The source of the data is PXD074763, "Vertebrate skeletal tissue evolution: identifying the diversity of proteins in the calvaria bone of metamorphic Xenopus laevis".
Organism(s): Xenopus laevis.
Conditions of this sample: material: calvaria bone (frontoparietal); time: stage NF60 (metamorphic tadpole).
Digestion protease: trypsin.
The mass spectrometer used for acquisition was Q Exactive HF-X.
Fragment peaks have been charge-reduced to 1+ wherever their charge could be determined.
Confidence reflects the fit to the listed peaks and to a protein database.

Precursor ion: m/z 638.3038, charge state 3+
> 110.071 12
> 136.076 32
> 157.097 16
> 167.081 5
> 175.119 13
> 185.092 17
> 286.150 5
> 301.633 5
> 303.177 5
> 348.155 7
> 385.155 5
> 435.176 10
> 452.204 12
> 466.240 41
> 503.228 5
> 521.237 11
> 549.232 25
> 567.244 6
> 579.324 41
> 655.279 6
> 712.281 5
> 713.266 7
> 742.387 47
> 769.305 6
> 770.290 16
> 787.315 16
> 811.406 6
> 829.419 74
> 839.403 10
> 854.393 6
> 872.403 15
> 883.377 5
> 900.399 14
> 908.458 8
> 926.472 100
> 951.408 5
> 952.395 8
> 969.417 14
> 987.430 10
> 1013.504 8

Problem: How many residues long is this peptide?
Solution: Residues: 15.

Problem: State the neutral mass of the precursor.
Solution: Subtract 1.00728 from the m/z and multiply the result by 3: 1911.890 Da.

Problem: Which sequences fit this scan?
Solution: QWHYDGLSPSYLYQR
Assignment confidence: confident, 99%

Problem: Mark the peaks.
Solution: H immonium (110.071) | Y immonium (136.076) | int(SP-CO) (157.097) | int(SP-H2O) (167.081) | y1 (175.119) | int(SP) (185.092) | y2-NH3 (286.150) | y2 (303.177) | int(PSY) (348.155) | b6-H2O++ (385.155) | b3-NH3 (435.176) | b3 (452.204) | y3 (466.240) | y4 (579.324) | b5-H2O (712.281) | b5-NH3 (713.266) | y5 (742.387) | b6-H2O (769.305) | b6-NH3 (770.290) | b6 (787.315) | y6-H2O (811.406) | y6 (829.419) | a7 (872.403) | b7-NH3 (883.377) | b7 (900.399) | y7-H2O (908.458) | y7 (926.472) | b8-H2O (969.417) | b8 (987.430) | y8 (1013.504)

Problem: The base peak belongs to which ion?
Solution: Ion: y7. m/z: 926.472. Corresponds to the last 7 residues (PSYLYQR), charge 1+.

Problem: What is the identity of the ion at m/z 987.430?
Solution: What appears at m/z 987.430 is b8, namely the first 8 residues (QWHYDGLS), charge 1+.

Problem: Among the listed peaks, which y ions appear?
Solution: y1, y2, y3, y4, y5, y6, y7 and y8.